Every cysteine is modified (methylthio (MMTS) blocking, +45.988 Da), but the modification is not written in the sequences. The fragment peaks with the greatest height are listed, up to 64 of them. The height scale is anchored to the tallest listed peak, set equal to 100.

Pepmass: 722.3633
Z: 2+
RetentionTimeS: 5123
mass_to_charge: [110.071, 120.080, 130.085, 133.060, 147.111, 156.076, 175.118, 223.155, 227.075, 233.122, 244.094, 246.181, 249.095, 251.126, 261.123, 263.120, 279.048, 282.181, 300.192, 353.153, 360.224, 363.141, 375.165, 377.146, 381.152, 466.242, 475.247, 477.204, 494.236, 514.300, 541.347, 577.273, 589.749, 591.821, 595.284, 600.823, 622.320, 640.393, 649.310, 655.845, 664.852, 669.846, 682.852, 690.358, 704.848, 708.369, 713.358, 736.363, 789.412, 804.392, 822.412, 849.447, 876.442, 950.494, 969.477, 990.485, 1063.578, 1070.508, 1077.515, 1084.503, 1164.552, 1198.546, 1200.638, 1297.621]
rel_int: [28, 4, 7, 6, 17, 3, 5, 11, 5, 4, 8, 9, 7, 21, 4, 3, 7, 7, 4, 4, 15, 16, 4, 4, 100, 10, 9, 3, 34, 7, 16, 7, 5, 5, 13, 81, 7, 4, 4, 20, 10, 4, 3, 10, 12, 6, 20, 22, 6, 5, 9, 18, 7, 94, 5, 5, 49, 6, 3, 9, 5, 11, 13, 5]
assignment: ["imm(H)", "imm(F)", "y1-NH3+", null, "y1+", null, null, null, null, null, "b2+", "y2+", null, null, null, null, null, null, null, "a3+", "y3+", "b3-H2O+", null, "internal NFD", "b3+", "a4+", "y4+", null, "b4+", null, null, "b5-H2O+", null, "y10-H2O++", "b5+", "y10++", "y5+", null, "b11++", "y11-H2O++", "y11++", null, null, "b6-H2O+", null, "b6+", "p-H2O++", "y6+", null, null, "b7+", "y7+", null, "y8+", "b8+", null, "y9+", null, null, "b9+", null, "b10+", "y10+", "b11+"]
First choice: DQHITINFDNVK, probability 99%
Calculated mass: 1442.7154 Da
Explained intensity: 79%
Cleavages seen: 11 of 11
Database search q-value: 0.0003
Neutral mass: 1442.712 Da
Order taken from the database: none

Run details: The sample was prepared from Heligmosomoides polygyrus bakeri. Sample conditions: material: excretory-secretory products; time: L4 stage (6 days post infection). The sample was digested using trypsin. Data were collected on LTQ Orbitrap Elite.